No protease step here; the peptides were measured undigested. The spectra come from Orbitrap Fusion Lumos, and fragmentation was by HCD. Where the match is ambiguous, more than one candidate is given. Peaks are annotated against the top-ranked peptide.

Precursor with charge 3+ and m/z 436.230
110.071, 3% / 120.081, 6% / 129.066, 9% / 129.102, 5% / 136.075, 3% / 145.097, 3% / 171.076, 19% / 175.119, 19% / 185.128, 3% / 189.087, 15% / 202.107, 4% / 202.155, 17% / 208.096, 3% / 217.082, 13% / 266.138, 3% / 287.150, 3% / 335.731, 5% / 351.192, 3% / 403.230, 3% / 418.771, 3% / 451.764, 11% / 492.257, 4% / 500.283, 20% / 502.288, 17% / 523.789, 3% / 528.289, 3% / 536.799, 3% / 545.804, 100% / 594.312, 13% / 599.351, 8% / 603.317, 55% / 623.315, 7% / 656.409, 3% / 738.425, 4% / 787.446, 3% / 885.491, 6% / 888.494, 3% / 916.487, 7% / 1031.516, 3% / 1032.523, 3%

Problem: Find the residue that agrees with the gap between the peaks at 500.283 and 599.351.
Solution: They sit 99.068 apart, and that matches valine (V) (residue mass 99.068).

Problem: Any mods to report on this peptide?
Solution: No.

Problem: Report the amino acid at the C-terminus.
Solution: It is arginine (R).

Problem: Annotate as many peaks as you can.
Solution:
- y1, 175.119
- y3, 403.230
- y4, 500.283
- y5, 599.351
- y7^2+, 451.764
- y8^2+, 502.288
- y9^2+, 545.804
- y10^2+, 603.317
- b2, 217.082
- y6-17, 738.425
- y7-17, 885.491
- y9-18^2+, 536.799
- y10-18^2+, 594.312
- a2, 189.087
- int. STFR, 492.257
- immonium F, 120.081

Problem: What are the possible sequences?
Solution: TDSTFRVPVER - 99%

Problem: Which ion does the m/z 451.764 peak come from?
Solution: The ion observed at m/z 451.764 is y7^2+. It represents the last 7 residues (FRVPVER), charge 2+.